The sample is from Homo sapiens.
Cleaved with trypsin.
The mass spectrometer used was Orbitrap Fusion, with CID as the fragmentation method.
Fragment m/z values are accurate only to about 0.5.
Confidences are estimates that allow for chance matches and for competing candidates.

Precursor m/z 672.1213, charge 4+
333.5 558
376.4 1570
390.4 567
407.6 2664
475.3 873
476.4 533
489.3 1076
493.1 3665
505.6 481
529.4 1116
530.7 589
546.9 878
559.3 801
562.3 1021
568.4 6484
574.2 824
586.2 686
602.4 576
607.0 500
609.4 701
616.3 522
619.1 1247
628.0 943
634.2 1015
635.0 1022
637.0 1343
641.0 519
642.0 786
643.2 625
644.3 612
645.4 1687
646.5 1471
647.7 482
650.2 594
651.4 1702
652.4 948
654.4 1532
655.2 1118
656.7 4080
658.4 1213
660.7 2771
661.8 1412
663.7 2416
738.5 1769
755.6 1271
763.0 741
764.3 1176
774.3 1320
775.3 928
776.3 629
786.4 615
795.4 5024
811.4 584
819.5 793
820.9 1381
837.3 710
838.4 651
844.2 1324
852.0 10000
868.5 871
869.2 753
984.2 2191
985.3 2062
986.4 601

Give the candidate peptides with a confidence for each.
[TMT6plex]-LLK[TMT6plex]PM[Oxidation]C[Carbamidomethyl]QENLPIEAVYHR (very strong, 99%)

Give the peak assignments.
475.3 = y3, 493.1 = y8²⁺, 529.4 = b5²⁺, 574.2 = y4, 609.4 = b6²⁺, 645.4 = y5, 774.3 = y6, 795.4 = b9²⁺ or b3-H2O

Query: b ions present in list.
b5 and b6.

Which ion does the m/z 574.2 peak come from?
The ion y4 gives the peak at m/z 574.2; it corresponds to the last 4 residues (VYHR), charge 1+.